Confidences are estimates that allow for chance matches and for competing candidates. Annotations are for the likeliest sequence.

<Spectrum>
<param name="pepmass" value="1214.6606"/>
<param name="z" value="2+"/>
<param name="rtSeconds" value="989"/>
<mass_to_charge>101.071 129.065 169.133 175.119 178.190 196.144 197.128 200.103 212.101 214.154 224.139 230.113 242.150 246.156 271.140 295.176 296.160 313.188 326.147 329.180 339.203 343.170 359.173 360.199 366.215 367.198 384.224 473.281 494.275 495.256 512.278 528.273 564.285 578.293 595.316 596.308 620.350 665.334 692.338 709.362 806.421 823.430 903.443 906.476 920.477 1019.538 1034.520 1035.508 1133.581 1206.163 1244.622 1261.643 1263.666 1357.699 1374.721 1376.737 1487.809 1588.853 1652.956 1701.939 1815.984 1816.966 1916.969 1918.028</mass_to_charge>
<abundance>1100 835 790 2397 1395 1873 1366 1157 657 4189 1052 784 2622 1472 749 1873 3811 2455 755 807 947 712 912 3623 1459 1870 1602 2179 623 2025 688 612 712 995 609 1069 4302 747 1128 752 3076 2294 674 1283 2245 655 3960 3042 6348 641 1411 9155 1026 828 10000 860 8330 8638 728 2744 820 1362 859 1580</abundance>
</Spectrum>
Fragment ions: y11+ (1374.72) | y10+ (1261.64) | y13+ (1588.85) | y12+ (1487.81) | y9+ (1133.58) | y5+ (620.35) | a2+ (214.15) | y8+ (1034.52) | b3-NH3+ (296.16) | y3+ (360.20) | y6+ (806.42) | y14+ (1701.94) | b2+ (242.15) | b3+ (313.19) | y1+ (175.12) | b8-NH3+ (823.43) | y7+ (920.48) | y4+ (473.28) | b5-NH3+ (495.26) | b3-H2O+ (295.18) | b4-NH3+ (367.20) | b4+ (384.22) | y2+ (246.16) | b4-H2O+ (366.22) | y10-NH3+ (1244.62) | int(AQ) (200.10) | a1+ (101.07) | b6-NH3+ (596.31) | b2-H2O+ (224.14) | y11-NH3+ (1357.70) | y15+ (1815.98) | int(TNL) (329.18) | int(QT) (230.11) | b7-H2O+ (709.36) | int(AAQ) (271.14) | y3-NH3+ (343.17) | b5+ (512.28) | y7-NH3+ (903.44) | int(QT-H2O) (212.10) | b5-H2O+ (494.28) | b6-H2O+ (595.32)
Plausible peptides: {"QIAAQTNLTLLQVNNWFINAR": "almost certain"}
Modified residues: none | Formula: C109H174N32O31 | Error: +1.8 ppm | Intensity explained: 81% | Bond coverage: 19 of 20 | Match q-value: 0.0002 | Precursor neutral mass: 2427.307 Da | Residues the ladder does not order: Q1-I2

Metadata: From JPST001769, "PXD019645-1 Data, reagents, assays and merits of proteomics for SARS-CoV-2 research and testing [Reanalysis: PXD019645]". The peptides result from digestion with trypsin. Mass spectrometer used: Orbitrap Fusion Lumos.